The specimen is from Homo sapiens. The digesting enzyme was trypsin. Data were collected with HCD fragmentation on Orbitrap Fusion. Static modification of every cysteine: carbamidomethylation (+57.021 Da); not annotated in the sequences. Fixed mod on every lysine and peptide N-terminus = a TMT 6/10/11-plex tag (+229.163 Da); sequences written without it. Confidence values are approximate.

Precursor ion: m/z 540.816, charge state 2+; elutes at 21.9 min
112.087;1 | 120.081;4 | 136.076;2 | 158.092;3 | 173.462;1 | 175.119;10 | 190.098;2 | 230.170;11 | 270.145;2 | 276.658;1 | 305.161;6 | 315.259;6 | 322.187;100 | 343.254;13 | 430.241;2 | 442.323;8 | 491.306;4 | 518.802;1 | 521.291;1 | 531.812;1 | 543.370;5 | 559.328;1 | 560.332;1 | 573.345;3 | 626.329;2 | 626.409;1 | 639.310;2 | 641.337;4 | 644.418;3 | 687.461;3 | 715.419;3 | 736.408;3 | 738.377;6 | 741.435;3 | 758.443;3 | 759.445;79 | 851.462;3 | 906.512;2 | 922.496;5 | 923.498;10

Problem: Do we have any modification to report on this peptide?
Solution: No reportable modification.

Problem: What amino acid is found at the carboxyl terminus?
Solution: Residue: arginine (R).

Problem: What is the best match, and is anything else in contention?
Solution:
1. IVTTDFR - near certain, 99%

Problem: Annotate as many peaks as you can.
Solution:
mz,ion
322.187,y2
759.445,b5
343.254,b1
230.170,cleaved tag
175.119,y1
442.323,b2
738.377,y6
315.259,a1
305.161,y2-NH3
543.370,b3
120.081,Imm-F
158.092,y1-NH3
644.418,b4
741.435,b5-H2O
639.310,y5
906.512,b6
626.409,b4-H2O
531.812,prec-H2O^2+
112.087,Imm-R-NH3

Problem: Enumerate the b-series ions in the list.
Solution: b1, b2, b3, b4, b5 and b6.

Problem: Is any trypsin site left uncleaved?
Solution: No site was missed.

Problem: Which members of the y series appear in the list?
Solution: y1, y2, y5 and y6.

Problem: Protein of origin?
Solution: Lysosomal Pro-X carboxypeptidase (PRCP, P42785), residues 221 to 227.